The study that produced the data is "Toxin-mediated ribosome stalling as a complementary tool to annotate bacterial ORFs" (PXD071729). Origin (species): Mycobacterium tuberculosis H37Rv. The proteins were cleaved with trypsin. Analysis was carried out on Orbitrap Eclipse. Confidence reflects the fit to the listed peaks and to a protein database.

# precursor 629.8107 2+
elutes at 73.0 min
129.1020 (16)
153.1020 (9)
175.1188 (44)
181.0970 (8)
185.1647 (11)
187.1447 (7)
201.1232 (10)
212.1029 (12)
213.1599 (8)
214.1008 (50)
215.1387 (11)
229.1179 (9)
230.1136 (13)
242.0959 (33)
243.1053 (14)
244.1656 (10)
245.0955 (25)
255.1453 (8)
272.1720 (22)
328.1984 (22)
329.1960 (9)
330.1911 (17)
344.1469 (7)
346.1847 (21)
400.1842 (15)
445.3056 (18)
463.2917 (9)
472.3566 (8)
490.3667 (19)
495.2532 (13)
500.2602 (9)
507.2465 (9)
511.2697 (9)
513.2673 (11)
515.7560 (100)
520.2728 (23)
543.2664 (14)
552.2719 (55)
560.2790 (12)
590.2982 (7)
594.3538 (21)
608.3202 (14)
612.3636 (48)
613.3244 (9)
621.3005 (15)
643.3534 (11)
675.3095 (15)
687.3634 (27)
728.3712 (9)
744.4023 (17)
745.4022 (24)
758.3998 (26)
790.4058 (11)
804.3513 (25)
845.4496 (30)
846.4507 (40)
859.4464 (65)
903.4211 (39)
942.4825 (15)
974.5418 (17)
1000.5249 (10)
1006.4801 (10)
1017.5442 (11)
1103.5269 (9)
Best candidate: LDGNNVEEGRR
How sure: fairly high
Modified residues: none | Calculated monoisotopic mass: 1257.6062 Da | Precursor mass error: +0.5 ppm | Cleavages seen: 4 of 10 | Protein: Succinate--CoA ligase [ADP-forming] subunit beta (sucC, P9WGC5) | Position in protein: 348-358 | Organism: Mycobacterium tuberculosis | Measured neutral mass: 1257.607 Da | Order taken from the database: L1-D2, G3-N4, V6-R10
Interpreted peaks:
175.12 → y1
201.12 → a2
229.12 → b2
400.18 → b4
500.26 → y4-NH3
507.25 → y9-NH3(2+)
515.76 → y9(2+)
621.30 → prec-NH3(2+)
728.37 → y6-NH3
745.40 → y6
859.45 → y7